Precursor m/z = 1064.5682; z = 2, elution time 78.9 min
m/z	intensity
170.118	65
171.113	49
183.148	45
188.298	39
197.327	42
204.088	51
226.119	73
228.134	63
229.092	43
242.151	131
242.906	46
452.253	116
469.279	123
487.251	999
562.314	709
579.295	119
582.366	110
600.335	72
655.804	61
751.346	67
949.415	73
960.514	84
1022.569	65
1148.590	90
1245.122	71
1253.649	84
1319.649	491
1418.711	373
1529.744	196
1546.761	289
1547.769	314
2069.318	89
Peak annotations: 487.251 is y_4, 600.335 is y_5 +L, 1148.590 is y_9, 1319.649 is y_11 +GN, 1418.711 is y_12 +V, 1546.761 is y_13 +Q, 171.113 is b_2 +VA, 242.151 is b_3 +A, 469.279 is b_5 +LN, 582.366 is b_6 +I, 1253.649 is b_12, 1529.744 is y_13-NH3, 452.253 is b_5-NH3, 226.119 is int PQ, 228.134 is int LN, 1547.769 is y_13 13C
Sequence: VAALNIQVGNLC[Carbamidomethyl]QFLPQDK
Estimated confidence: 99%
Could also be: none
Modifications: carbamidomethylation on C12
Formula: C94H154N26O28S
Monoisotopic mass: 2127.1147 Da
Precursor mass error: +3.4 ppm
Intensity explained: 68%
Bond coverage: 10 of 18
From protein: Structural maintenance of chromosomes protein 5 (SMC5, Q8IY18)
Residues: 165-183
Taxon: Homo sapiens

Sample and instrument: The sample comes from Homo sapiens. Conditions of this sample: strain: U2OS; treatment: untreated; time: 0 h; extract: His10-SUMO-2 conjugate purification (denaturing). Enzyme used for proteolysis: trypsin. The technique used to fragment the peptides was HCD.